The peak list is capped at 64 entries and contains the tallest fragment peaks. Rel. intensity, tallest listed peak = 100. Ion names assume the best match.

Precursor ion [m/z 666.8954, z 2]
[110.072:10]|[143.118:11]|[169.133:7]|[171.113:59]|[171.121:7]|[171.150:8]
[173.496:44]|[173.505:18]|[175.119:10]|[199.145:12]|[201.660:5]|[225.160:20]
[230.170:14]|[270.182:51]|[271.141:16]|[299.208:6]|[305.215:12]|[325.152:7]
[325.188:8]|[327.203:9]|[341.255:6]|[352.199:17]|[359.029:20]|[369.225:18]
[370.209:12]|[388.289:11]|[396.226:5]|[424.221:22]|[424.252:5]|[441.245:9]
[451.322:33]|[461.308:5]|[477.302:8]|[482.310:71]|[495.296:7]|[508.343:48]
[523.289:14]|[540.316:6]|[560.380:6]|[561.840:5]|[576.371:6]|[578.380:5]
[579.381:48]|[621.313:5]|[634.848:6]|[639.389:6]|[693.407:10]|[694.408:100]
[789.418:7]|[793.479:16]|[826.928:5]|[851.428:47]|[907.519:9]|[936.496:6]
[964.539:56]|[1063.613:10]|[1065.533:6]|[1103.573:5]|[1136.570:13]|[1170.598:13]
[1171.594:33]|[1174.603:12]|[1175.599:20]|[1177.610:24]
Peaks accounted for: 451.32: y1, 508.34: y2, 579.38: y3, 694.41: y4, 793.48: y5, 907.52: y6, 964.54: y7, 1063.61: y8, 171.11: b2, 270.18: b3, 540.32: b6, 639.39: b7, 523.29: b6-NH3, 143.12: a2, 171.15: VV-CO internal, 199.15: VV internal, 271.14: VGN internal, 327.20: AVVG internal, 370.21: VVGN internal, 305.22: intact tag
ID: VAVVGNVDAGK[TMTpro] - confident
Elemental formula: C52[13C]7H102N14[15N]2O18; Monoisotopic mass: 1331.7734 Da; Mass error: +2.2 ppm; Intensity explained: 47%; Backbone bonds with an ion: 9 of 10; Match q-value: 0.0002; Source protein: GTP-binding protein 1 (Gtpbp1, O08582); Residues: 163-173; Taxon: Mus musculus; Measured neutral mass: 1331.776 Da; Residues whose order the peaks leave open: V1-A2

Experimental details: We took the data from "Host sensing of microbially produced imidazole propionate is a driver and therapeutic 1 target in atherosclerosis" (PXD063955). The sample comes from Mus musculus. The study tests whether the microbial metabolite imidazole propionate (ImP) drives atherosclerosis through the imidazoline-1 receptor in myeloid cells. Mouse bone marrow-derived macrophages and embryonic fibroblasts were treated in vitro with or without ImP (10 µM), with or without the receptor antagonist AGN192403, for 3 h, then analysed by proteomics and phosphoproteomics. Enzyme used for proteolysis: trypsin. Instrument used: Orbitrap Fusion. Fragmentation used: HCD.